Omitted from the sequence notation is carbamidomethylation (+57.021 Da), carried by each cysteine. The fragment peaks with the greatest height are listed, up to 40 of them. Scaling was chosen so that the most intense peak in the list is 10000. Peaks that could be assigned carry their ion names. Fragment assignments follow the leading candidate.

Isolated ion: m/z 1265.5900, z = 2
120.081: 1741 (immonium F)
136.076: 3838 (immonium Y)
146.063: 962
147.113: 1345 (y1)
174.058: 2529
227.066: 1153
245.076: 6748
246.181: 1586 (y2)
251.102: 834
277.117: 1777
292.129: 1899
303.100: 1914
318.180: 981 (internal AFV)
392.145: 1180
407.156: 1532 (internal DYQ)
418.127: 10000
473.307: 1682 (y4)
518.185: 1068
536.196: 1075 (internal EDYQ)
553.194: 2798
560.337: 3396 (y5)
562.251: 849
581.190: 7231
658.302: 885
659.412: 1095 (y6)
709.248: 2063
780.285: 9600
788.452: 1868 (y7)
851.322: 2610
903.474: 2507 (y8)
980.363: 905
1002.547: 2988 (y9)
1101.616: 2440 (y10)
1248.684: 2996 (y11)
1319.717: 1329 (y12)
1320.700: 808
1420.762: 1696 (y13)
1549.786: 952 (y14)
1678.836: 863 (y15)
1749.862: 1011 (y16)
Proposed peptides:
* [Carbamyl]-MEDYQAAEETAFVVDEVSNIVK: doubtful

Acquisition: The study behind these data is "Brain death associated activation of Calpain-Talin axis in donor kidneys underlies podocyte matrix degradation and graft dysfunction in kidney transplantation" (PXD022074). The sample is from Homo sapiens. Experimental condition: run type: fraction series; material: kidney cortex biopsy, pooled; fraction: gel slice 23. Digestion was done with trypsin. Note that the instrument was Q Exactive HF.